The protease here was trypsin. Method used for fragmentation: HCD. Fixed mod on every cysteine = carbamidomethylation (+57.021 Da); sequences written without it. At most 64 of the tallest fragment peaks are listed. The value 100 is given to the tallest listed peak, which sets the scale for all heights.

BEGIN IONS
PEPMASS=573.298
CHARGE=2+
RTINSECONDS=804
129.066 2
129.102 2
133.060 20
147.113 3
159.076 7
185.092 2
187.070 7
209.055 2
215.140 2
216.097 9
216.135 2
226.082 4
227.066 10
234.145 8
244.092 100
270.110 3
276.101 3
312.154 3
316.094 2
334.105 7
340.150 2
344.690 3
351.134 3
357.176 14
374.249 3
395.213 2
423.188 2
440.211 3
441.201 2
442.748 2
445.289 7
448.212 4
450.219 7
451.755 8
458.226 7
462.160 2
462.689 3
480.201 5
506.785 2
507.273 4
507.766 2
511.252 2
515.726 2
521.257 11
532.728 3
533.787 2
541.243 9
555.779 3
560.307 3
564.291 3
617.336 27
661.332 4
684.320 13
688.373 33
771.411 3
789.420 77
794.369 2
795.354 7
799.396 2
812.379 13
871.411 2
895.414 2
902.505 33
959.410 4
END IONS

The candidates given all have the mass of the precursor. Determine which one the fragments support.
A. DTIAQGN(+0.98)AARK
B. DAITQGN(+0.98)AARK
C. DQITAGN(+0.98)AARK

DQITAGN(+0.98)AARK, labeled C. Series b and y, matched ions: 5 for A, 6 for B and 13 for C.

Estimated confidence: confident
What each peak is: 129.066 is internal AG, 129.102 is y1-H2O, 147.113 is y1, 159.076 is internal N(+0.98)A-CO, 187.070 is internal N(+0.98)A, 215.140 is internal IT, 216.097 is a2, 226.082 is b2-H2O, 227.066 is b2-NH3, 244.092 is b2, 340.150 is b3-NH3, 344.690 is y7²⁺, 357.176 is b3, 374.249 is y3, 395.213 is y8²⁺, 440.211 is b4-H2O, 441.201 is b4-NH3, 442.748 is y9-H2O²⁺, 445.289 is y4, 451.755 is y9²⁺, 458.226 is b4, 506.785 is y10-H2O²⁺, 507.273 is y10-NH3²⁺, 511.252 is b5-H2O, 564.291 is p-H2O²⁺, 617.336 is y6, 688.373 is y7, 771.411 is y8-H2O, 789.420 is y8, 902.505 is y9